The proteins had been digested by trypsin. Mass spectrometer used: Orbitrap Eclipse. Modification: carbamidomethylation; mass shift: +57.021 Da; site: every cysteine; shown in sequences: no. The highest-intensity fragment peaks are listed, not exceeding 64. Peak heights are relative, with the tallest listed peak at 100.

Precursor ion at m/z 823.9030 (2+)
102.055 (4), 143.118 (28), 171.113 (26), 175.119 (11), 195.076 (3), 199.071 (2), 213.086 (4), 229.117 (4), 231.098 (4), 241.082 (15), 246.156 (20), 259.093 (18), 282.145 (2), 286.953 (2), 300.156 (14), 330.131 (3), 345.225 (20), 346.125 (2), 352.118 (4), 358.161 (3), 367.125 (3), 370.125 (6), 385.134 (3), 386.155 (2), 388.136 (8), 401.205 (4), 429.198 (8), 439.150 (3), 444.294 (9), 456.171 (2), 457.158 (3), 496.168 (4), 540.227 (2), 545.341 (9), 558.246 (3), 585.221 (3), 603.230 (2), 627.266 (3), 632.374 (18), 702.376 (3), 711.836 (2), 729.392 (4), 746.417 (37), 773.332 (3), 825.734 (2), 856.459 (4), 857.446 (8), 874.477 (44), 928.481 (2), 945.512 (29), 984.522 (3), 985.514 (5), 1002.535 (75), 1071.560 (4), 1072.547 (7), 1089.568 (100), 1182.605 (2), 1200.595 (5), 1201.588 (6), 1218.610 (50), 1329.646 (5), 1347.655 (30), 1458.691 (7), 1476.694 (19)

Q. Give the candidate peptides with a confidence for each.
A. AVEEESGAQNSTVVAR
Match probability: 99%

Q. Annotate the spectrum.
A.
* 102.055 = immonium E
* 143.118 = a2
* 171.113 = b2
* 175.119 = y1
* 229.117 = internal-VE
* 231.098 = internal-EE-CO
* 241.082 = internal-EE-H2O
* 246.156 = y2
* 259.093 = internal-EE
* 282.145 = b3-H2O
* 300.156 = b3
* 345.225 = y3
* 346.125 = internal-EES
* 358.161 = internal-VEE
* 370.125 = internal-EEE-H2O
* 388.136 = internal-EEE
* 401.205 = a4
* 429.198 = b4
* 444.294 = y4
* 540.227 = b5-H2O
* 545.341 = y5
* 558.246 = b5
* 627.266 = b6-H2O
* 632.374 = y6
* 729.392 = y7-NH3
* 746.417 = y7
* 773.332 = b8
* 856.459 = y8-H2O
* 857.446 = y8-NH3
* 874.477 = y8
* 928.481 = y9-NH3
* 945.512 = y9
* 984.522 = y10-H2O
* 985.514 = y10-NH3
* 1002.535 = y10
* 1071.560 = y11-H2O
* 1072.547 = y11-NH3
* 1089.568 = y11
* 1200.595 = y12-H2O
* 1201.588 = y12-NH3
* 1218.610 = y12
* 1329.646 = y13-H2O
* 1347.655 = y13
* 1458.691 = y14-H2O
* 1476.694 = y14

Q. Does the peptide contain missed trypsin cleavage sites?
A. None.

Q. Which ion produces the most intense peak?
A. The ion at m/z 1089.568 is y11, corresponding to the last 11 residues (SGAQNSTVVAR), charge 1+.